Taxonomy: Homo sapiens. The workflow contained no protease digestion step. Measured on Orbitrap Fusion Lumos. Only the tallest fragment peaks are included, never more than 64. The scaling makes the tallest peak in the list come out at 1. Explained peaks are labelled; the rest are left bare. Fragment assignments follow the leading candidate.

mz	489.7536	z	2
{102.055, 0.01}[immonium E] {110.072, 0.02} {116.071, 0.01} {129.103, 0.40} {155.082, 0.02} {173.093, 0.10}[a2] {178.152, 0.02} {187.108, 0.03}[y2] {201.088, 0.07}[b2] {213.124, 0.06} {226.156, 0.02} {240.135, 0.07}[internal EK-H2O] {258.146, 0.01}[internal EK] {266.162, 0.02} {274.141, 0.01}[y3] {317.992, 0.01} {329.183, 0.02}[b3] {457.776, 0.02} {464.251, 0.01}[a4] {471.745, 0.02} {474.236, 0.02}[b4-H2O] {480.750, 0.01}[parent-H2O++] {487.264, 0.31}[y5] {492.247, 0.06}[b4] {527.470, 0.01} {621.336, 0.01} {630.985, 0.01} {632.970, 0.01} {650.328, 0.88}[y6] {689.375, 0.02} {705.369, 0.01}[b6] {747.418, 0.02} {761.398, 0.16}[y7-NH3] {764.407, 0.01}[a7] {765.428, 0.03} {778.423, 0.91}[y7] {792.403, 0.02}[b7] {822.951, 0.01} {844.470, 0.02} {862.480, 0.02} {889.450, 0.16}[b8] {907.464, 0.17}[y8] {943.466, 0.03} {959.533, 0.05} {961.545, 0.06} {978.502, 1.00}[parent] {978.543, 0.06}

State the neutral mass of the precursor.
Neutral mass = 2 × (m/z − 1.00728) = 977.493 Da.

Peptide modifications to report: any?
Nope.

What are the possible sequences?
  AEKYGRSPA - 0.99